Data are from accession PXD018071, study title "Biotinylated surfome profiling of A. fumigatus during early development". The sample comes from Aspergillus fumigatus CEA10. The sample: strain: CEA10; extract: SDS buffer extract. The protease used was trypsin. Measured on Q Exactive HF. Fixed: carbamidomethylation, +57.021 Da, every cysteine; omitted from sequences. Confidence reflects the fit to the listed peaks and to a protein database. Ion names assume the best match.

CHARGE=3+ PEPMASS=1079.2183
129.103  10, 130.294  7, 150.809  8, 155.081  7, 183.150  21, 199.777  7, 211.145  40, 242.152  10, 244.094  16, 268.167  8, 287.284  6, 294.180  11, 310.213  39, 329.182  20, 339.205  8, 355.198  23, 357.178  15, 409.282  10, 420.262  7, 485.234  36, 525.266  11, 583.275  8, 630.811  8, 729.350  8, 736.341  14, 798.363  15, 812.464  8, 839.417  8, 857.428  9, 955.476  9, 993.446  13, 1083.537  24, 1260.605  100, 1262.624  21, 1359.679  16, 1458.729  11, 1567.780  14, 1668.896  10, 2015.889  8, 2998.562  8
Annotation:
1260.605,y13
211.145,int PL
310.213,int PLV
485.234,b5
355.198,int PEK
183.150,int PL-28
329.182,a4
1359.679,y14
244.094,b3
357.178,b4
1567.780,b15
736.341,y7
993.446,y10
1458.729,y15
525.266,int PGLGAE
1668.896,y17
242.152,int LQ
409.282,int PLVV
129.103,y1-18
630.811,y13(2+)
839.417,b8
339.205,int LQP
268.167,int PGL
155.081,int PG
Peptide: AGDLQPEKPSESTVQPLVVPGLGAESADTSQK (prob. 0.90)
Chemical formula: C138H227N37O52 | Calculated mass: 3234.6256 Da | Precursor error: +2.3 ppm | Share of listed intensity explained: 74% | Bonds covered: 10 of 31 | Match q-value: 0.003 | Protein's organism: Aspergillus fumigatus | Observed mass: 3234.633 Da